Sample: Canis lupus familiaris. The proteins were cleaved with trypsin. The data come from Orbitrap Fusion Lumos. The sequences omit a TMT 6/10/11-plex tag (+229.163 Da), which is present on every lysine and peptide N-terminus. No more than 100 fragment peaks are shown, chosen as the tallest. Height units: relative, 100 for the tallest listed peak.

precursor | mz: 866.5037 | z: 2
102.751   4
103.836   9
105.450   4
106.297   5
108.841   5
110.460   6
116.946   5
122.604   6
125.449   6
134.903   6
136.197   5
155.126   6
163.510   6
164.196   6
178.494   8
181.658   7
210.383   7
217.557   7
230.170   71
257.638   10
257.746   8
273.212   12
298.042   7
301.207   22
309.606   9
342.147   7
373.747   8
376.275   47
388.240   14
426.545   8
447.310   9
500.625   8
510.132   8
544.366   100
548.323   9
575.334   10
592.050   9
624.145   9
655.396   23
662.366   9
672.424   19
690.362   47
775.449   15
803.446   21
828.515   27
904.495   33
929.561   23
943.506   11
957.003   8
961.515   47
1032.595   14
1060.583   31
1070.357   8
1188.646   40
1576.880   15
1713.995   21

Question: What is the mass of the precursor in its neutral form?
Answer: Applying (m/z − 1.00728) × 2 yields 1730.993 Da.

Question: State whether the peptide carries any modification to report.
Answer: None.

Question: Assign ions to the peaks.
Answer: 376.28 [y1], 447.31 [y2], 544.37 [y3], 672.42 [y4], 828.52 [y6], 929.56 [y7], 301.21 [b1], 388.24 [b2], 690.36 [b5], 803.45 [b6], 904.50 [b7], 961.52 [b8], 1060.58 [b9], 1188.65 [b10], 655.40 [y4-NH3], 943.51 [b8-H2O], 273.21 [a1], 662.37 [a5], 775.45 [a6], 1032.60 [a9], 230.17 [whole tag]

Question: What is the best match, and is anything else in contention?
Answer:
1. ASSTNLTGVQPAK [99%]

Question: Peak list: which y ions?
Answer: y1, y2, y3, y4, y6 and y7.

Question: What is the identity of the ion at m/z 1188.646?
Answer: The peak at m/z 1188.646 is b10: the first 10 residues (ASSTNLTGVQ), charge 1+.

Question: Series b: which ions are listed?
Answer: b1, b2, b5, b6, b7, b8, b9 and b10.

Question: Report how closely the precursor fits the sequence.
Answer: Referenced to the computed m/z of 866.5039, the error is -0.2 ppm.